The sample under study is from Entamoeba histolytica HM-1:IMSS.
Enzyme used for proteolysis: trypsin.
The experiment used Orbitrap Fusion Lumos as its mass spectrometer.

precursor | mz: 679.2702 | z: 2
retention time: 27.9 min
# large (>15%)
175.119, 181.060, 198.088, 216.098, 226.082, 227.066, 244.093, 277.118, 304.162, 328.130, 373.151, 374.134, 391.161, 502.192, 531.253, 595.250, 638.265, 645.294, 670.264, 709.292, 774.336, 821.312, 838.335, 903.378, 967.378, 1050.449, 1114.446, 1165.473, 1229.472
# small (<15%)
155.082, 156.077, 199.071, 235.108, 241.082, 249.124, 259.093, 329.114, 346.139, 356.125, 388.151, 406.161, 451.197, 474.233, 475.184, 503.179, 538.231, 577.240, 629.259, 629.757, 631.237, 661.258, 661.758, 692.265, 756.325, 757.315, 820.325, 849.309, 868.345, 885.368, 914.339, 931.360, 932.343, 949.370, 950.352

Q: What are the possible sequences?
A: QDFEENGSM[+15.9949]ER
Confidence in the match: very strong, 99%

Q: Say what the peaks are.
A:
  175.119 y1
  216.098 a2
  226.082 b2-H2O
  227.066 b2-NH3
  241.082 int(EE-H2O)
  244.093 b2
  249.124 int(FE-CO)
  259.093 int(EE)
  277.118 int(FE)
  304.162 y2
  373.151 b3-H2O
  374.134 b3-NH3
  388.151 int(FEE-H2O)
  391.161 b3
  406.161 int(FEE)
  451.197 y3
  474.233 y4-CH4SO
  475.184 y8-H2O++
  502.192 b4-H2O
  503.179 b4-NH3
  531.253 y5-CH4SO
  538.231 y4
  577.240 y5-H2O
  595.250 y5
  631.237 b5-H2O
  645.294 y6-CH4SO
  670.264 p-H2O++
  692.265 y6-NH3
  709.292 y6
  774.336 y7-CH4SO
  821.312 y7-NH3
  838.335 y7
  903.378 y8-CH4SO
  949.370 y8-H2O
  950.352 y8-NH3
  967.378 y8
  1050.449 y9-CH4SO
  1114.446 y9
  1165.473 y10-CH4SO
  1229.472 y10

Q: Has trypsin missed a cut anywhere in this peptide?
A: No, none.

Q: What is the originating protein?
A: Vacuolar proton pump subunit B (EHI_189850, A0A8U0WP39), residues 223 to 233.